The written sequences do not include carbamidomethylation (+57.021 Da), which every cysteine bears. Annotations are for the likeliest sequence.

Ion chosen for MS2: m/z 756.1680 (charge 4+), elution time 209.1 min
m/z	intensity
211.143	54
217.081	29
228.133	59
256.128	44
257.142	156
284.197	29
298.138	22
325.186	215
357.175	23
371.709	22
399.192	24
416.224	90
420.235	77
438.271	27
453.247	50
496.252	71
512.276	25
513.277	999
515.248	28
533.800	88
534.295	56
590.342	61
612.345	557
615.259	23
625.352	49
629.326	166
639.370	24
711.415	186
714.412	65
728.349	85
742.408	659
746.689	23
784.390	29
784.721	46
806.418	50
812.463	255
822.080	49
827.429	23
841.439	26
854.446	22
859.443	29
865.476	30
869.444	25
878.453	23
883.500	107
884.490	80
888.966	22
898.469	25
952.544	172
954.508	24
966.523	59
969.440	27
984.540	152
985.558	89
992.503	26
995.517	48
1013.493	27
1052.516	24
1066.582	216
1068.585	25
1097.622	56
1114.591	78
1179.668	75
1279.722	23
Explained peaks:
416.224  y4
513.277  y5
257.142  y5^2
612.345  y6
711.415  y7
812.463  y8
883.500  y9
984.540  y10
1097.622  y11
629.326  b7
742.408  b8
371.709  b8^2
420.235  b9^2
952.544  b10
1066.582  b11
533.800  b11^2
1179.668  b12
590.342  b12^2
806.418  b16^2
399.192  y4-NH3
496.252  y5-NH3
865.476  y9-H2O
966.523  y10-H2O
1279.722  y13-H2O
211.143  b2-NH3
625.352  b13-NH3^2
854.446  b17-NH3^2
954.508  b19-NH3^2
714.412  a8
217.081  int SE
228.133  int IN
325.186  int PIN
438.271  int IPIN
Likeliest peptide: KVGSAADIPINISETDLSLLTATVVPPSGR
Reliability: 99%
Also possible: none close
Chemical formula: C132H225N35O45; Monoisotopic mass: 3020.6394 Da; Share of listed intensity explained: 81%; Bonds covered: 15 of 29; Measured neutral mass: 3020.643 Da; Residues whose order the peaks leave open: K1-D7, S13-D16, L17-L19, P27-R30

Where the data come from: The sample comes from Homo sapiens. Experimental condition: material: saphenous vein tissue; clinical group: normal saphenous vein; extract: 4 M guanidine hydrochloride extract. Acquired with HCD fragmentation.